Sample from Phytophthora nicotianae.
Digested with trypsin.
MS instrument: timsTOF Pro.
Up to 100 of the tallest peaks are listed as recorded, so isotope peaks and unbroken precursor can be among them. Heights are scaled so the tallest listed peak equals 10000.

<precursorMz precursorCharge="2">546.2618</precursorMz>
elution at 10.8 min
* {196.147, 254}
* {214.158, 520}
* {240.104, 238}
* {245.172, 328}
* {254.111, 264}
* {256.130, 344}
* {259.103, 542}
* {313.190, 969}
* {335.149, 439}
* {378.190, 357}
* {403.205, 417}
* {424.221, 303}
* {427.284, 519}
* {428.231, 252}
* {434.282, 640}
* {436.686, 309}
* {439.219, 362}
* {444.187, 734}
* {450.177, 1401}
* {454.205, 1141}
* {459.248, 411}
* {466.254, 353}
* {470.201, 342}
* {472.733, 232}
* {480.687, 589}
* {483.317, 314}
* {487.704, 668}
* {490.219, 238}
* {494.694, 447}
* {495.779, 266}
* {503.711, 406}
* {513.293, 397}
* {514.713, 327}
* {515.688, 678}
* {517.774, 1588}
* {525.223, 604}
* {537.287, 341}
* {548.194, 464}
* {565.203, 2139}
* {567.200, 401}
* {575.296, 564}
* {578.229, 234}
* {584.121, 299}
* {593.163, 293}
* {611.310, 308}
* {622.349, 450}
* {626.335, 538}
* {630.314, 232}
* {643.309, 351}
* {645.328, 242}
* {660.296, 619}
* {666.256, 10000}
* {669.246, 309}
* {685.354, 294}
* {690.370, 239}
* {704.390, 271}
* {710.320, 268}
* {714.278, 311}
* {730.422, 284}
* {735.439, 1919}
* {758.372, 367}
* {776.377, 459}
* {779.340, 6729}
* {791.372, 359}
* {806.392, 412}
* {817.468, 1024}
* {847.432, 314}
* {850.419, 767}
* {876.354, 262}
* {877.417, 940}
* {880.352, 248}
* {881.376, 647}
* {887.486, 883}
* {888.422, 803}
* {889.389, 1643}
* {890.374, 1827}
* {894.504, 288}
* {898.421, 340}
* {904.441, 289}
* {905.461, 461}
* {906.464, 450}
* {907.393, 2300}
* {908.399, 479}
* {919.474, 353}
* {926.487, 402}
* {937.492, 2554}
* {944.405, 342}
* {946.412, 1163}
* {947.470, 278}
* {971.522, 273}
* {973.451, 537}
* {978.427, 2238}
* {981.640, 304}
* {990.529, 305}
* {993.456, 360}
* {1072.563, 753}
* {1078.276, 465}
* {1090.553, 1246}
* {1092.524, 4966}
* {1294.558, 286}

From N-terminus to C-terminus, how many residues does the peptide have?
The peptide is 9 residues long.

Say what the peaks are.
666.256 (y5), 779.340 (y6), 907.393 (y7), 978.427 (y8), 565.203 (y4), 890.374 (y7-NH3), 889.389 (y7-H2O), 450.177 (y3), 454.205 (y7 2+), 313.190 (b3), 908.399 (y7 isotope), 335.149 (y2)

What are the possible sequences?
LAQITN(deam)DC(cam)R (prob. 0.99)

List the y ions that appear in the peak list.
y2, y3, y4, y5, y6, y7 and y8.